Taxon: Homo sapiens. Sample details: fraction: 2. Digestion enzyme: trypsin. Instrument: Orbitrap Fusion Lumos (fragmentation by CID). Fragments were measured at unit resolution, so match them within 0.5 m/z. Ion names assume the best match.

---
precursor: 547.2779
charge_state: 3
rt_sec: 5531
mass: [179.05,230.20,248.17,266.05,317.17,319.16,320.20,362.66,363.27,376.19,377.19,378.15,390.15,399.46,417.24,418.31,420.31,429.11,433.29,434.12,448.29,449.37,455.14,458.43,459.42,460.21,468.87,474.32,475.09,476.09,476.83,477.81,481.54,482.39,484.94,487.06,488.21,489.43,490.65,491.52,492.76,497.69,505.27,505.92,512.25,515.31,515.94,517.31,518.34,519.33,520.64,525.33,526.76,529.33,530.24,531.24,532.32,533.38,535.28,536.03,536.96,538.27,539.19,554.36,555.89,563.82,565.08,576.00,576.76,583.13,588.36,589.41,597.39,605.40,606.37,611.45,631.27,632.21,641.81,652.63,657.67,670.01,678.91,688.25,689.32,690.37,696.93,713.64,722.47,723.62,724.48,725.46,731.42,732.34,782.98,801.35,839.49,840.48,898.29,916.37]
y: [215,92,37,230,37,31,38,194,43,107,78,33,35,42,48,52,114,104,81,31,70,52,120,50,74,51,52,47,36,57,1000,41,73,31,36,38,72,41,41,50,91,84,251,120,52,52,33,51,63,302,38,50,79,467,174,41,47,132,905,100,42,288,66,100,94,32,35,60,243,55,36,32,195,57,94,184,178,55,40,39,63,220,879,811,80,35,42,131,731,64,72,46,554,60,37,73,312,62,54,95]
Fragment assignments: 179.05 y1 +C[+57.0215] | 266.05 y2 +S | 429.11 y3 +Y | 530.24 y4 +T | 631.27 y5 +T | 688.25 y6 +G | 801.35 y7 +L | 916.37 y8 +D | 455.14 b3 +[+229.1629]-GPA | 554.36 b4 +V | 611.45 b5 +G | 724.48 b6 +I | 839.49 b7 +D | 420.31 b7++ | 476.83 b8++ +L | 505.27 b9++ +G | 555.89 b10++ +T | 606.37 b11++ +T | 731.42 b13++ +YS | 597.39 b11-H2O++ | 678.91 b12-H2O++ | 722.47 b13-H2O++ | 531.24 y4 13C | 632.21 y5 13C | 689.32 y6 13C | 840.48 b7 13C
Candidate peptides:
#1 [+229.1629]-GPAVGIDLGTTYSC[+57.0215], almost certain, 99%
Modified residues: a TMT 6/10/11-plex tag on the N-terminus and carbamidomethylation on C14
Share of listed intensity explained: 52%
Backbone bonds with an ion: 11 of 13
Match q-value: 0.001
Protein: Heat shock cognate 71 kDa protein (HSPA8, P11142)
Specificity: one end was not made by the enzyme
Residues whose order the peaks leave open: G1-A3